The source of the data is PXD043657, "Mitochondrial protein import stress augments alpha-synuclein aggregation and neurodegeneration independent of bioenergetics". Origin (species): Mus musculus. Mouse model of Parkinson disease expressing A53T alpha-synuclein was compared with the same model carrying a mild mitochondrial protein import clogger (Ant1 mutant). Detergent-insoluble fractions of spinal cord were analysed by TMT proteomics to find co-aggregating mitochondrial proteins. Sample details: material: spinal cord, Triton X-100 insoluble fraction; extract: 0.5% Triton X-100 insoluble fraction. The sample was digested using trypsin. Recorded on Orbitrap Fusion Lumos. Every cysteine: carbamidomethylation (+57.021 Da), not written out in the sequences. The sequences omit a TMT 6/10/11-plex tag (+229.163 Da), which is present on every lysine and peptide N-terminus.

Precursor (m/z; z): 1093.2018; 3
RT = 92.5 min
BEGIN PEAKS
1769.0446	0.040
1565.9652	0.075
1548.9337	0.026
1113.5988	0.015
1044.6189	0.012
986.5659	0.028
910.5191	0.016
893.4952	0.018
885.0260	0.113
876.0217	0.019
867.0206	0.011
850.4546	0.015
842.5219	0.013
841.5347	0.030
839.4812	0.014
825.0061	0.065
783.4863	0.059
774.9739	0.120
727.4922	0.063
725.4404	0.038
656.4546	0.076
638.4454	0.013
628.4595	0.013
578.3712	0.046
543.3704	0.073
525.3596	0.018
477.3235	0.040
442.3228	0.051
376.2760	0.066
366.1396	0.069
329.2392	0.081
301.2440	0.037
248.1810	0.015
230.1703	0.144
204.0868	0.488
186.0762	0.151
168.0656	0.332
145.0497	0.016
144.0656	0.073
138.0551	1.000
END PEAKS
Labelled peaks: 376.2760 -> y1; 477.3235 -> y2; 578.3712 -> y3; 725.4404 -> y4; 839.4812 -> y5; 910.5191 -> y6; 329.2392 -> b1; 442.3228 -> b2; 543.3704 -> b3; 656.4546 -> b4; 727.4922 -> b5; 841.5347 -> b6; 893.4952 -> y6-NH3; 525.3596 -> b3-H2O; 638.4454 -> b4-H2O; 301.2440 -> a1; 628.4595 -> a4; 138.0551 -> HexNAc fragment oxonium; 144.0656 -> HexNAc fragment oxonium; 168.0656 -> HexNAc-2H2O oxonium; 186.0762 -> HexNAc-H2O oxonium; 204.0868 -> HexNAc oxonium; 366.1396 -> HexHexNAc oxonium; 783.4863 -> Y0 2+; 885.0260 -> Y1 2+; 986.5659 -> Y2 2+; 1565.9652 -> Y0; 1769.0446 -> Y1; 230.1703 -> tag ion
Matches:
1. VLTLANFTTK plus an N-glycan near 1712 Da; its composition is open	highly likely
Neutral mass: 3276.584 Da